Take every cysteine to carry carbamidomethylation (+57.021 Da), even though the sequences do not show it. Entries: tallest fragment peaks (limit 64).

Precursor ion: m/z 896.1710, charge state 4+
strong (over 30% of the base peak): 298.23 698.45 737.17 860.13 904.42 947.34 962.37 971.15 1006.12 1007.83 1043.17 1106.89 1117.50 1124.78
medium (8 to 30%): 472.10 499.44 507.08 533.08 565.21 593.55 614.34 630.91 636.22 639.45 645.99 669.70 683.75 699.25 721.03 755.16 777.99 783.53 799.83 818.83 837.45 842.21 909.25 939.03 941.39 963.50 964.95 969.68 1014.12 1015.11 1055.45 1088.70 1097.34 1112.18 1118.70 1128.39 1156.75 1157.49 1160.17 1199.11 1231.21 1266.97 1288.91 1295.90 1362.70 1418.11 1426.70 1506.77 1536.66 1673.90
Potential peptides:
  EYYSEADASHCIQQILEAVLHCHQMGVVHR isolated at M+1 (0.45)
  EYYSEADASHCIQ[Deamidated]QILEAVLHCHQMGVVHR (0.15)
  EYYSEADASHCIQQILEAVLHCHQ[Deamidated]MGVVHR (0.10)
  EYYSEADASHCIQQ[Deamidated]ILEAVLHCHQMGVVHR (0.10)
Precursor neutral mass: 3580.655 Da (M+1 peak)
Fragment matches (top candidate):
698.45,y6
630.91,y10²⁺
737.17,y12²⁺
1014.12,y17²⁺
1426.70,b12
777.99,b13²⁺
842.21,b14²⁺
1055.45,b18²⁺
1536.66,b13-H2O or b26²⁺

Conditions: The material is from Bos taurus. Sample details: material: brain cortex; health: healthy; treatment: aged (16-24 years). Digestion of the proteins employed trypsin. Fragment spectra were generated by CID and measured on LTQ Orbitrap. Low-resolution MS/MS; allow 0.5 m/z on fragment masses.